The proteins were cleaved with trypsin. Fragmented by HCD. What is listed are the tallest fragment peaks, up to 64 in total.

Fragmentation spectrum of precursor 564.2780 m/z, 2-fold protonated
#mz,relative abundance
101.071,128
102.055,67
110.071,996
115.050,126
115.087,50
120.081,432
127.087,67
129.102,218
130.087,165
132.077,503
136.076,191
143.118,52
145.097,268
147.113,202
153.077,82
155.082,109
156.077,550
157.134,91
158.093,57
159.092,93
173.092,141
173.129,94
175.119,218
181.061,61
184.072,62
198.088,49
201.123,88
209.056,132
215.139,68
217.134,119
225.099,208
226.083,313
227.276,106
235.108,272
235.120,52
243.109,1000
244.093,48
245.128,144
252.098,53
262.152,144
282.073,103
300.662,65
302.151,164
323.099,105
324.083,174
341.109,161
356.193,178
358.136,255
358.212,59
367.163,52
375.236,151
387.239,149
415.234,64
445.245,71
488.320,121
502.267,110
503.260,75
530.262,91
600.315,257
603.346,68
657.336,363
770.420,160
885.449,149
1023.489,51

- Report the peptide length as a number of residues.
  Length: 10 residues.

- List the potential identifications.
  NQDLGPFISH (prob. 0.99)

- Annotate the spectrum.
  imm Q: 101.071
imm H: 110.071
imm F: 120.081
internal-GP-CO: 127.087
internal-GP: 155.082
y1: 156.077
internal-IS-CO: 173.129
internal-IS: 201.123
internal-PF-CO: 217.134
b2-H2O: 225.099
b2-NH3: 226.083
b2: 243.109
internal-QD: 244.093
internal-PF: 245.128
y5^2+: 300.662
internal-GPF: 302.151
b3-NH3: 341.109
y3: 356.193
b3: 358.136
internal-PFI: 358.212
internal-LGPF: 415.234
internal-PFIS: 445.245
y4: 503.260
y5: 600.315
y6: 657.336
y7: 770.420
b8: 885.449

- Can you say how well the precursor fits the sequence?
  By calculation the m/z is 564.2776, which means an error of +0.6 ppm.

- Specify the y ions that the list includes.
  y1, y3, y4, y5, y6 and y7.

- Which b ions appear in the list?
  b2, b3 and b8.

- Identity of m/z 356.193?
  mz=356.193; ion=y3; description=the last 3 residues (ISH), charge 1+